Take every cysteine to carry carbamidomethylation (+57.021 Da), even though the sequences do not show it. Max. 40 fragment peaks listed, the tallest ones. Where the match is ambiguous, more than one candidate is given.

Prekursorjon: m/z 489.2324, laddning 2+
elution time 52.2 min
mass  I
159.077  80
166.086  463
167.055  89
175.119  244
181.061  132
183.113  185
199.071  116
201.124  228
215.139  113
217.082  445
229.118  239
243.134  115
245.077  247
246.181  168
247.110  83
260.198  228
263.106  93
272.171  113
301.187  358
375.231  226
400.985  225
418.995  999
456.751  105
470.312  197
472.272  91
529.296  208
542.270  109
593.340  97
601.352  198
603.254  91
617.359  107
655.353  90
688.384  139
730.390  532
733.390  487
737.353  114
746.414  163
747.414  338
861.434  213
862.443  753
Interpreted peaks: {"217.082": "a2", "245.077": "b2", "246.181": "y2", "375.231": "y3", "472.272": "y4", "529.296": "y5", "733.390": "y7", "862.443": "y8"}
Best hit: DEGFGPEVK
Estimated confidence: high
Runners-up: none in contention
Formula: C43H64N10O16
Intensity explained: 28%
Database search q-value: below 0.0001
Protein match: Glutamyl-tRNA(Gln) amidotransferase subunit A (gatA, O66610)
Protein's organism: Aquifex aeolicus
Observed mass: 976.450 Da
Residues the ladder does not order: G3-F4, V8-K9

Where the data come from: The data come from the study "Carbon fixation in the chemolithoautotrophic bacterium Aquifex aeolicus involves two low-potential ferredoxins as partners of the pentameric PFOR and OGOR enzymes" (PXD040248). The sample analysed here came from Aquifex aeolicus. The sample: strain: VF5; material: cells; medium: SME mineral medium with thiosulfate under H2/CO2; time: late exponential phase; extract: total protein extract (5% SDS), S-Trap digestion. Digestion was done with trypsin. Which instrument and fragmentation? Q Exactive and HCD.